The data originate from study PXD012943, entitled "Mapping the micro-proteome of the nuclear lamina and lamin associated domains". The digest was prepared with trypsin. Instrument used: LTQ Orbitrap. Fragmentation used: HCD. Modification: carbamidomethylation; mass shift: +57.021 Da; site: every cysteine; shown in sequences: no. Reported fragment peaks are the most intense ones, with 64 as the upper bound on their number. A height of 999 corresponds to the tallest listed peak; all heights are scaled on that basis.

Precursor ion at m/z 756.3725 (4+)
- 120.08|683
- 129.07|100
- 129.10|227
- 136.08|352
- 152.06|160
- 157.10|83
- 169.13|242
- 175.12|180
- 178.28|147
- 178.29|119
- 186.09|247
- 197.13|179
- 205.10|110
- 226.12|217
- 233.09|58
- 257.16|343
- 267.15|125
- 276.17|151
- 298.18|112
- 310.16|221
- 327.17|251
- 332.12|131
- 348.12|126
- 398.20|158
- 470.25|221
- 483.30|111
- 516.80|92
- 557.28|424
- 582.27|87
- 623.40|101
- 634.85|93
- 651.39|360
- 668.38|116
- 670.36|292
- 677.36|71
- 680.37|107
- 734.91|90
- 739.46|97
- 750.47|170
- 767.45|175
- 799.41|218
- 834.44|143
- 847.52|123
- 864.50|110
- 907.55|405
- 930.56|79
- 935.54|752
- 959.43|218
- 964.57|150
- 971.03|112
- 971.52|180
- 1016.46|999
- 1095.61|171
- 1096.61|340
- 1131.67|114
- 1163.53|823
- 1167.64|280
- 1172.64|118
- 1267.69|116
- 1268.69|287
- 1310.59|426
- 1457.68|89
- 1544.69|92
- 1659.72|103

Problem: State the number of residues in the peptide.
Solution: It contains 29 residues.

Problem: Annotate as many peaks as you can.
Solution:
175.12 y1
276.17 y2
470.25 y4
557.28 y5
670.36 y6
799.41 y7
959.43 y8
1016.46 y9
1163.53 y10
582.27 y10^2
1310.59 y11
1457.68 y12
1544.69 y13
1659.72 y14
129.07 b2
186.09 b3
668.38 b8
767.45 b9
864.50 b10
935.54 b11
516.80 b12^2
1131.67 b13
267.15 b4-H2O
739.46 a9
907.55 a11
129.10 internal GV-CO
157.10 internal GV
169.13 internal VP-CO
197.13 internal VP
205.10 internal TM-CO
233.09 internal TM
298.18 internal PVT
348.12 internal TMD
120.08 imm. F

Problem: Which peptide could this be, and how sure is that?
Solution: AGGVGGLRVPAPVTMDSFFFGCELSGHTR, high, 99%

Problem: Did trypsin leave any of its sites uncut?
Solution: Number missed: 1, directly after R8.